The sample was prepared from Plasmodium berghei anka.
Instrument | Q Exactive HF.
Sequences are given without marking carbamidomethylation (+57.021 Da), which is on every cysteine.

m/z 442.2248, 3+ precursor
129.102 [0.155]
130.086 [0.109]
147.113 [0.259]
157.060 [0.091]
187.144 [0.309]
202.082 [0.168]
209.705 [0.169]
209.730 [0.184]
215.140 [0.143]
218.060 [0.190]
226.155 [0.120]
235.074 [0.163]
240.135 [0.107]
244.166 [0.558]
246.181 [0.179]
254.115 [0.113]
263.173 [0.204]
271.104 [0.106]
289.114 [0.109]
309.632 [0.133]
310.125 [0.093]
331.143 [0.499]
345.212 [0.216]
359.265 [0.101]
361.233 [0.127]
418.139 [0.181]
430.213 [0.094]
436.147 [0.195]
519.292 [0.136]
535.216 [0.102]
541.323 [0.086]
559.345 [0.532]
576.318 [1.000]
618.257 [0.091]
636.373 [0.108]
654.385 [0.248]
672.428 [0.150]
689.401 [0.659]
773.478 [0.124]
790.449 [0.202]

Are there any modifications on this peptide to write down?
Yes - oxidation on M4.

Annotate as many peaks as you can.
- y1-H2O, 129.102
- y1-NH3, 130.086
- y1, 147.113
- internal TL-CO, 187.144
- b2, 202.082
- internal TL, 215.140
- internal GC, 218.060
- internal SM[Oxidation], 235.074
- y2, 246.181
- b3-H2O, 271.104
- b3, 289.114
- internal LGC, 331.143
- y3, 359.265
- b4-H2O, 418.139
- internal GCLV, 430.213
- b4, 436.147
- y4, 519.292
- b5, 535.216
- y5, 576.318
- b6-H2O, 618.257
- y6, 689.401
- y7, 790.449

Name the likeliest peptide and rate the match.
SNSM[Oxidation]VTLGCLVK (0.99)

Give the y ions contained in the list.
y1, y2, y3, y4, y5, y6 and y7.

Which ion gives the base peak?
The ion at m/z 576.318 is y5, corresponding to the last 5 residues (GCLVK), charge 1+.